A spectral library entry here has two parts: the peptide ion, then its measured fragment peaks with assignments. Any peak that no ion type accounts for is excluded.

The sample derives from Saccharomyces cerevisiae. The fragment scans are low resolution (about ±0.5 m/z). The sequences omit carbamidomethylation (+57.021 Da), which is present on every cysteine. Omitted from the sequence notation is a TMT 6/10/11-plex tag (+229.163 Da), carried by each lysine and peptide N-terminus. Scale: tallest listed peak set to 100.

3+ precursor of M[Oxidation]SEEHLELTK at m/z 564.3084
376.27 | 20 (y1); 430.17 | 82 (b5^2); 477.26 | 46 (y2); 478.40 | 6 (y2 isotope); 485.25 | 11 (y6^2); 486.85 | 53 (b6^2); 549.79 | 23 (y7^2); 551.38 | 100 (b7^2);
558.38 | 31 (p-H2O^3); 590.25 | 42 (y3); 591.37 | 7 (y3 isotope); 593.10 | 17 (b3); 608.07 | 48 (b8^2); 658.40 | 23 (b9^2); 719.51 | 62 (y4); 832.41 | 16 (y5);
833.40 | 5 (y5 isotope); 859.20 | 8 (b5)
Match confidence: 0.99

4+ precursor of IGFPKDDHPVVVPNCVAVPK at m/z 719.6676
473.29 | 38 (y2); 474.27 | 8 (y2 isotope); 557.44 | 4 (y8^2); 572.41 | 5 (y3); 573.33 | 2 (y3 isotope); 588.46 | 4 (b12^3); 643.45 | 10 (y4); 658.94 | 2 (b14^3);
769.01 | 46 (b17^3); 802.08 | 100 (b18^3); 882.38 | 13 (b12^2)
Match confidence: 0.99

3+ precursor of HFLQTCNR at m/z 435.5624
257.64 | 9 (b2^2); 275.55 | 4 (y4^2); 289.19 | 3 (y2); 314.19 | 25 (b3^2); 339.50 | 12 (y5^2); 367.16 | 14 (b1); 378.20 | 36 (b4^2); 428.81 | 8 (b5^2);
429.76 | 100 (p-H2O^3); 449.14 | 12 (y3); 450.15 | 2 (y3 isotope); 514.28 | 31 (b2); 515.45 | 4 (b2 isotope); 550.18 | 37 (y4); 551.02 | 6 (y4 isotope); 627.38 | 21 (b3);
628.54 | 4 (b3 isotope); 678.26 | 37 (y5); 679.31 | 5 (y5 isotope)
Match confidence: 0.99

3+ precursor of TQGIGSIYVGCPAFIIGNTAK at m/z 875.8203
376.18 | 40 (y1); 447.20 | 36 (y2); 473.26 | 96 (y7^2); 548.38 | 12 (y3); 629.36 | 14 (b4); 630.92 | 15 (y10^2); 645.32 | 13 (y4-NH3); 662.33 | 29 (y4);
701.36 | 25 (y5-H2O); 719.41 | 62 (y5); 767.44 | 39 (b13^2); 814.49 | 19 (y6-H2O); 832.54 | 35 (y6); 833.71 | 12 (y6 isotope); 841.06 | 88 (b14^2); 886.53 | 32 (b7);
897.57 | 94 (b15^2); 954.20 | 69 (b16^2); 982.53 | 43 (b17^2); 1049.50 | 23 (b8); 1090.19 | 100 (b19^2); 1116.79 | 60 (b20-H2O^2); 1365.69 | 36 (b11); 1366.65 | 17 (b11 isotope)
Match confidence: 0.99